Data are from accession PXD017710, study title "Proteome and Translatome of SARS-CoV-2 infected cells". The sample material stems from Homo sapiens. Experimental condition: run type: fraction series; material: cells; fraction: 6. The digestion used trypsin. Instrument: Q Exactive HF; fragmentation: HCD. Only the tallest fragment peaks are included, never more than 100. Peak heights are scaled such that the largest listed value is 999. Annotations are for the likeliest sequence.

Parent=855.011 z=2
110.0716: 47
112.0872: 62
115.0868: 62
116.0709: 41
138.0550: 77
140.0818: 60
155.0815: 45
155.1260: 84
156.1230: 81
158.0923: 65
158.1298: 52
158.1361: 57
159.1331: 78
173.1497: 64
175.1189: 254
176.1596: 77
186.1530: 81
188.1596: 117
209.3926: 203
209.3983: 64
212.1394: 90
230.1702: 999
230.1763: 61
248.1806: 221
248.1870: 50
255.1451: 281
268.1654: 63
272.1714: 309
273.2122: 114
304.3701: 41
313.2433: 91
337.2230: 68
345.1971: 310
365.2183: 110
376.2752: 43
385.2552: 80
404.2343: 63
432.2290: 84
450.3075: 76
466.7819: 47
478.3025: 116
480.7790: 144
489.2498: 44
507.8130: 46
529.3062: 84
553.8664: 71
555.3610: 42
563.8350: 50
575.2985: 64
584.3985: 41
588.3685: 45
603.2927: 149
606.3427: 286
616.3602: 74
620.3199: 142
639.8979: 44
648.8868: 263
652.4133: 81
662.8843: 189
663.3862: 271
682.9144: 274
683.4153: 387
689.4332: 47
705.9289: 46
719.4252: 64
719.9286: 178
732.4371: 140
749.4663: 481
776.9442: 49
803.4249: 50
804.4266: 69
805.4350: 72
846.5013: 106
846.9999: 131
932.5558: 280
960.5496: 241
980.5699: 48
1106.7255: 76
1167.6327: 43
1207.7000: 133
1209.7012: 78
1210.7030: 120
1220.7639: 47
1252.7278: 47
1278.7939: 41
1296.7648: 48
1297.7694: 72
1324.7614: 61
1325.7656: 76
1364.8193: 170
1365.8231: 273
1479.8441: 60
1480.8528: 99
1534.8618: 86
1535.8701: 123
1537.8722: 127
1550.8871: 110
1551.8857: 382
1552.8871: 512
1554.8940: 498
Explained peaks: {"y1": 175.1189, "y2": 272.1714, "y3": 385.2552, "y5": 555.3610, "y6": 652.4133, "y7": 749.4663, "y8": 1106.7255, "y8++": 553.8664, "y9": 1220.7639, "y11": 1364.8193, "y11++": 682.9144, "b1": 345.1971, "b2": 432.2290, "b3": 489.2498, "b4": 603.2927, "b5": 960.5496, "b6++": 529.3062, "b8++": 606.3427, "b9": 1324.7614, "b9++": 662.8843, "b10++": 719.4252, "y1-NH3": 158.0923, "y2-NH3": 255.1451, "y7-NH3": 732.4371, "a2": 404.2343, "a4": 575.2985, "a5": 932.5558, "a9": 1296.7648, "p-NH3++": 846.5013, "int PGL": 268.1654, "int PPGL": 365.2183, "int PPGLL": 478.3025, "int SGNK[+229.1629]": 616.3602, "immonium R-NH3": 112.0872, "cleaved tag": 230.1702, "b9++ 13C": 663.3862, "y11++ 13C": 683.4153, "p-NH3++ 13C": 846.9999, "a9 13C": 1297.7694, "b9 13C": 1325.7656, "y11 13C": 1365.8231}
Match: [+229.1629]-DSGNK[+229.1629]PPGLLPR
ID confidence: firm
PTMs: a TMT 6/10/11-plex tag on the N-terminus and a TMT 6/10/11-plex tag on K5
Theoretical neutral mass: 1708.0037 Da
Bonds covered: 11 of 11
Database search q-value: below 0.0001
Neutral mass: 1708.007 Da
Residues the ladder does not order: none